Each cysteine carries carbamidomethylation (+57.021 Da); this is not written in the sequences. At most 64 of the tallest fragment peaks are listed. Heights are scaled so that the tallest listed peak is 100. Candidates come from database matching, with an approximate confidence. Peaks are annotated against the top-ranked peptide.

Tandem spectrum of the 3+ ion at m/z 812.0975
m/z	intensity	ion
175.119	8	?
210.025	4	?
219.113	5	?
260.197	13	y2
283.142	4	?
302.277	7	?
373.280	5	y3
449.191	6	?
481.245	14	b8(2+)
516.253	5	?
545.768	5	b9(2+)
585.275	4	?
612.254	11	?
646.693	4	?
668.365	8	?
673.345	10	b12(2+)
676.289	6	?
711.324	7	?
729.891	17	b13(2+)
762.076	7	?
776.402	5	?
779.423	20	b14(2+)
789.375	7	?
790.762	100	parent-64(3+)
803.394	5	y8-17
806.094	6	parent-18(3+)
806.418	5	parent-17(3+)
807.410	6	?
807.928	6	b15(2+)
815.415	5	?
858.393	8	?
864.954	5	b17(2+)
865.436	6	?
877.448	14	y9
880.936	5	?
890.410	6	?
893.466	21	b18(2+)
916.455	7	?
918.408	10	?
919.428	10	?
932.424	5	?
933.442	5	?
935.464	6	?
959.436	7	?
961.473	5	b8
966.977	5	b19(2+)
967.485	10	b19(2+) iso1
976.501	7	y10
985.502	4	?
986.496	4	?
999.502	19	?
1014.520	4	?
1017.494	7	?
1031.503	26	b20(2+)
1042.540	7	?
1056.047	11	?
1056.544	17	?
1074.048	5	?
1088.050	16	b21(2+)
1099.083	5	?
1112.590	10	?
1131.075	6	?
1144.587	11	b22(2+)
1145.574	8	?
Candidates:
1) GLFDTRRDEALALVGGGGM(+15.99)ELLK | confident, 99%
Modified residues: oxidation on M19
Elemental formula: C105H176N30O34S
Theoretical neutral mass: 2433.2686 Da
Precursor mass error: +0.9 ppm
Intensity explained: 53%
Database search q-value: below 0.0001
Protein: ABC1 atypical kinase-like domain-containing protein (Esi_0018_0015, D7FNF4)
Location: 810-832
Species: Ectocarpus siliculosus
Measured neutral mass: 2433.271 Da
Order not fixed by the main ion series: G1-D8, A10-A12

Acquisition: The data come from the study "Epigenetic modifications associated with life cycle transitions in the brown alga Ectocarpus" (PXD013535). Sample: Ectocarpus siliculosus. Sample conditions: strain: Ec32; material: histones from isolated nuclei; extract: acid-extracted histones, SDS-PAGE gel band, protease digest. Digestion protease: trypsin. Spectra were recorded on Q Exactive HF-X using HCD fragmentation.